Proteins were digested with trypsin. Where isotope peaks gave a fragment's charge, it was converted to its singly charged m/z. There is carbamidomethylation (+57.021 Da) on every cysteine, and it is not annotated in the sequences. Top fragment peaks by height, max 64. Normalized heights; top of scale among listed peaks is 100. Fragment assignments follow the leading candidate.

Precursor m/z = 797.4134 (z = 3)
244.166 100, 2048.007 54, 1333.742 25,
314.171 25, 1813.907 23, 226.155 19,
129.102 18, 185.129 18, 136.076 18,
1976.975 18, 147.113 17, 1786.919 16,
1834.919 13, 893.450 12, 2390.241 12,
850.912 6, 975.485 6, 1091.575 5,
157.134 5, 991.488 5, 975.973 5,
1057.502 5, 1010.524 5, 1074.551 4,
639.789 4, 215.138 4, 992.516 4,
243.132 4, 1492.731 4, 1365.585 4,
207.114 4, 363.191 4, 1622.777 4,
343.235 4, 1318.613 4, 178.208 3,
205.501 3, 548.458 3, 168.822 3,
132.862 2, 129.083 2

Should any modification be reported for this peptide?
No, none.

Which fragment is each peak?
244.17 y(2), 2048.01 b(18), 1333.74 y(12), 314.17 b(3), 1813.91 b(16), 226.16 y(2)-H2O, 129.10 y(1)-H2O, 185.13 b(2), 136.08 imm(Y), 1976.98 b(17), 147.11 y(1), 1834.92 y(16), 2390.24 precursor, 850.91 b(15)^2, 157.13 a(2), 1057.50 b(9), 215.14 internal EL-CO, 243.13 internal EL, 343.24 y(3)

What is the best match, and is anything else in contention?
LAELEKEEDLRMEGGLYAVPK
Chance of being right: 99%

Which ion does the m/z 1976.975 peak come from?
m/z 1976.975 represents b(17), namely the first 17 residues (LAELEKEEDLRMEGGLY), charge 1+.

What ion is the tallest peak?
At m/z 244.166 the ion is y(2), which denotes the last 2 residues (PK), charge 1+.

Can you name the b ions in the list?
b2, b3, b9, b15, b16, b17 and b18.

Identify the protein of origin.
Nucleolar GTP-binding protein 1 (LOC113504280, A0A7E5WPP8, Trichoplusia ni), residues 467 to 487; the same sequence is also encoded elsewhere (other genes: 1).